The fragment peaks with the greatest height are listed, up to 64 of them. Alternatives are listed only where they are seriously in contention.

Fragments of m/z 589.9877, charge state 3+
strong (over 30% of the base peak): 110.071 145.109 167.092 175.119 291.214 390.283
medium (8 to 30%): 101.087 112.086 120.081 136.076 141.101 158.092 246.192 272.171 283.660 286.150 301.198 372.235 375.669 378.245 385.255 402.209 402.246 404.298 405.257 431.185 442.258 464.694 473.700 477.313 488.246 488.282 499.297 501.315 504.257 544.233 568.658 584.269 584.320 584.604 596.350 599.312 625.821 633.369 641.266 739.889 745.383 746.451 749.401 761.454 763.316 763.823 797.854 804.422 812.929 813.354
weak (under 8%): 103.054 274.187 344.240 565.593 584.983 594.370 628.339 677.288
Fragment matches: whole tag at 145.11 | y1-NH3 at 274.19 | y1 at 291.21 | y2 at 390.28 | b2 at 402.21 | y3-H2O at 501.32 | b6^2 at 504.26 | y10-NH3^2 at 739.89 | y5 at 761.45
Assignment: [+144.1021]-QEMSK[+144.1021]DLEEVK[+144.1021]
ID confidence: 90%
Modifications: an iTRAQ 4-plex tag on the N-terminus, an iTRAQ 4-plex tag on K5 and an iTRAQ 4-plex tag on K11 | Matched intensity: 26% | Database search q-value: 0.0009 | Organism: Homo sapiens | Observed mass: 1766.941 Da

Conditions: The sample comes from Homo sapiens. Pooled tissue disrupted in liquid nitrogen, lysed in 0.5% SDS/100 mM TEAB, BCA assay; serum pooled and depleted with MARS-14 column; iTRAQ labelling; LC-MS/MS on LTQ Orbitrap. Cleavage enzyme: trypsin. Acquisition: HCD on LTQ Orbitrap.